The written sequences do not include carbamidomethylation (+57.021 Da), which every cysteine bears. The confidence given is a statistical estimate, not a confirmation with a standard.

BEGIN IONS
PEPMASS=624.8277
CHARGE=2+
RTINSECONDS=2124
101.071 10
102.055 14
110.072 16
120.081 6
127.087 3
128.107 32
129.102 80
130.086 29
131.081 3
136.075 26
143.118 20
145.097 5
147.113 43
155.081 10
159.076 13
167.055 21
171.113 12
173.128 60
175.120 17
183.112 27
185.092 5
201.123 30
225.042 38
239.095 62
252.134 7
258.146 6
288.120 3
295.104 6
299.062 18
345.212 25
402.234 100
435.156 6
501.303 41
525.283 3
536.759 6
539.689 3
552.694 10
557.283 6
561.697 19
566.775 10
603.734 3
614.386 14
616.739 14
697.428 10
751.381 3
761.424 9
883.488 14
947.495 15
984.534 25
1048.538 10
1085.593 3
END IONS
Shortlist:
  VTTGEM[Oxidation]IVGPTK | 99%
Mods: oxidation on M6
Elemental formula: C53H93N13O19S
Monoisotopic mass: 1247.6431 Da
Precursor mass error: -1.8 ppm
Bond coverage: 7 of 11
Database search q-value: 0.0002
Observed mass: 1247.641 Da
Residues the ladder does not order: V1-T2, T3-E5, P10-T11
What each peak is: [(102.055, "E immonium"), (127.087, "internal GP-28"), (129.102, "y1-18"), (130.086, "y1-17"), (131.081, "internal TG-28"), (147.113, "y1"), (155.081, "internal GP"), (159.076, "internal TG"), (173.128, "a2"), (183.112, "b2-18"), (201.123, "b2"), (288.120, "internal TGE"), (345.212, "y3"), (402.234, "y4"), (435.156, "internal TGEM[Oxidation]"), (501.303, "y5"), (566.775, "y11-17^2"), (614.386, "y6"), (697.428, "y7-64"), (761.424, "y7"), (883.488, "y9-64"), (984.534, "y10-64"), (1048.538, "y10")]

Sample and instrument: Taxon: Arabidopsis thaliana. Conditions of this sample: strain: Col-0; material: roots; treatment: naphthyl acetic acid; dose: 5 µM; time: 3 days after treatment (17 days growth); medium: 0.3x Murashige and Skoog, 1% sucrose, liquid; extract: anti-GFP co-immunoprecipitation of crosslinked microsomes. Proteolytic enzyme: trypsin. These spectra were measured on Q Exactive.